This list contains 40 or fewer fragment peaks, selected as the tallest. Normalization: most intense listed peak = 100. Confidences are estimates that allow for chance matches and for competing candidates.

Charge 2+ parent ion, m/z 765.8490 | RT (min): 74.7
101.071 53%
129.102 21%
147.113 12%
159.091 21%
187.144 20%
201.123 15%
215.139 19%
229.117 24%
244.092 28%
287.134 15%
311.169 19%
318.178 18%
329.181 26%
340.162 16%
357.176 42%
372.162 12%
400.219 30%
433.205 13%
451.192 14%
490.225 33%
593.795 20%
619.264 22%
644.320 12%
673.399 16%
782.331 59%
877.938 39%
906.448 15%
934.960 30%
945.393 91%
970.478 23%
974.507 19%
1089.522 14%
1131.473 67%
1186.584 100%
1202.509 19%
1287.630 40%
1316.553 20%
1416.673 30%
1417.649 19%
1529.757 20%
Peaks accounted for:
y1-H2O: 129.102
y1: 147.113
Imm-W: 159.091
a2: 187.144
b2: 215.139
int(TNA): 287.134
b3-H2O: 311.169
y3: 318.178
b3: 329.181
b4: 400.219
y4: 433.205
y5: 490.225
y6: 619.264
y7: 782.331
y8: 945.393
y9: 1131.473
y10: 1202.509
y11: 1316.553
Peptide call: LTNAWYYEGN[Deamidated]GNK
Assignment confidence: 0.98
Mods: deamidation on N10
Precursor mass error: +3.1 ppm
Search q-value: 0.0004
Measured neutral mass: 1529.683 Da
Order not shown by the fragments: L1-T2, G11-N12

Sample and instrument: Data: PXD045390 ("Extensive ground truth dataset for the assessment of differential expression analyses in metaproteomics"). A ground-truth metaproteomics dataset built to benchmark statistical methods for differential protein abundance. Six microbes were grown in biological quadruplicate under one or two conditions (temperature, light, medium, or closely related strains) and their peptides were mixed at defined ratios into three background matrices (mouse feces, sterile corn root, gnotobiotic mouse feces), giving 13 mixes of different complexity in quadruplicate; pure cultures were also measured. The digestion used trypsin. The measurements used Orbitrap Exploris 480 as the mass spectrometer and HCD for fragmentation.